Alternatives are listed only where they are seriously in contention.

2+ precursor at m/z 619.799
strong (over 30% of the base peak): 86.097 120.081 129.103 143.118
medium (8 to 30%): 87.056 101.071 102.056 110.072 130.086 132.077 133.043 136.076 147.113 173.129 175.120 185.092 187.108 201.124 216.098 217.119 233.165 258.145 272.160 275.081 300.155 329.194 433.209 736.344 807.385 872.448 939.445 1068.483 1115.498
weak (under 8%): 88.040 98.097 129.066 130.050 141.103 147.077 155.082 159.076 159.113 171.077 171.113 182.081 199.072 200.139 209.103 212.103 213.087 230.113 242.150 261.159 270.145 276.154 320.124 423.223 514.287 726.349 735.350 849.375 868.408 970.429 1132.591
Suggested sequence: (+57.02)-IEASQTEFEK [0.85]; or another sequence or form [0.15]
Modified residues: carbamidomethylation on the N-terminus; Elemental formula: C53H83N13O21; Calculated mass: 1237.5826 Da; Bonds covered: 6 of 9; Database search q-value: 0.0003; Measured neutral mass: 1237.583 Da; Order not shown by the fragments: S4-E7
Peak annotations: 86.097 -> imm L/I; 101.071 -> imm Q; 102.056 -> imm E; 120.081 -> imm F; 129.103 -> y1-H2O; 130.086 -> y1-NH3; 143.118 -> a1; 147.113 -> y1; 159.076 -> internal AS; 171.113 -> b1; 212.103 -> internal QT-H2O; 216.098 -> internal SQ; 230.113 -> internal QT; 258.145 -> y2-H2O; 272.160 -> a2; 276.154 -> y2; 300.155 -> b2; 423.223 -> y3; 868.408 -> y7; 939.445 -> y8; 1068.483 -> y9

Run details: The analysed material came from Mus musculus. The sample: strain: NOD; material: pancreatic islets. The proteins underwent trypsin digestion. Source instrument: timsTOF. Processing: isotope clusters collapsed and converted to charge 1; other peaks left as measured.